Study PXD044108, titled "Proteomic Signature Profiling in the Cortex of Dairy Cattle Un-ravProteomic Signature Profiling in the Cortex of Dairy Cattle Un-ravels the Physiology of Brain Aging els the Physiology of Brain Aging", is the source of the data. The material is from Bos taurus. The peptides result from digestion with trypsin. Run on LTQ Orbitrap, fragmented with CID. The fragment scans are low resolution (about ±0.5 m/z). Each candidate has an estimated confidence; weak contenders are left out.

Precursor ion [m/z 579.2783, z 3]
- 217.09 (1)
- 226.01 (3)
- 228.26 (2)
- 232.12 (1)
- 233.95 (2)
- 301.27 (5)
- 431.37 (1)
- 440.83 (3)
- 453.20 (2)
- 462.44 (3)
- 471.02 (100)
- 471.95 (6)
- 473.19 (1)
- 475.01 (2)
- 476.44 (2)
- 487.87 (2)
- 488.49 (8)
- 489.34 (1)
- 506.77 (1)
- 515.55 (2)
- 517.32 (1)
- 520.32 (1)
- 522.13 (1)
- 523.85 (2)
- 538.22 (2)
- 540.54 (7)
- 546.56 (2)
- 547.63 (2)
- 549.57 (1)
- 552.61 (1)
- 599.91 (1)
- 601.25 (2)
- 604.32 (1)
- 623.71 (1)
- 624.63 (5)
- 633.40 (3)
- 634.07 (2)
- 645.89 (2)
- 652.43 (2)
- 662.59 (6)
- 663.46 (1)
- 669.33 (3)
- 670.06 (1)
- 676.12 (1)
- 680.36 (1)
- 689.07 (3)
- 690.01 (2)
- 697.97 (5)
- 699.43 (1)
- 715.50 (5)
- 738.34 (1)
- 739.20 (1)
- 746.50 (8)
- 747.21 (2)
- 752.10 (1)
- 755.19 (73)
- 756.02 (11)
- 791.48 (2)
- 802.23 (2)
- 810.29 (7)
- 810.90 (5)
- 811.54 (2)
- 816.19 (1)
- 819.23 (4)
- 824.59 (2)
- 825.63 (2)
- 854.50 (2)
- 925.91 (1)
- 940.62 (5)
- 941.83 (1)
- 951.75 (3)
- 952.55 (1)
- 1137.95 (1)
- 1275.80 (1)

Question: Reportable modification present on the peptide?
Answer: Yes, it carries carbamidomethylation on C8.

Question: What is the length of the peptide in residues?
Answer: 15 residues.

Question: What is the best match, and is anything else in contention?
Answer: VQNEEGKC(cam)EVTEVSK
Certainty: 0.99
Alternative assignments: none

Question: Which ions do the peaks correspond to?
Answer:
b2 228.26
y4 462.44
b4 471.02
b4 M+1 471.95
y11-H2O^2+ 624.63
y11^2+ 633.40
y6 662.59
y6 M+1 663.46
y12-H2O^2+ 689.07
y12^2+ 697.97
y13^2+ 755.19
y14^2+ 819.23
y8 951.75
y8 M+1 952.55

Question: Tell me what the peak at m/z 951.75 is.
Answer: Peak m/z 951.75 -> y8: the last 8 residues (CEVTEVSK), charge 1+.

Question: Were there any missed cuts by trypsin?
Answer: After K7; 1 in total.

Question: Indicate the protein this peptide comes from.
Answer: Activator of 90 kDa heat shock protein ATPase homolog 1 (AHSA1, Q3T0G3), residues 49 to 63.

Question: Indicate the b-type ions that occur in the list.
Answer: b2 and b4.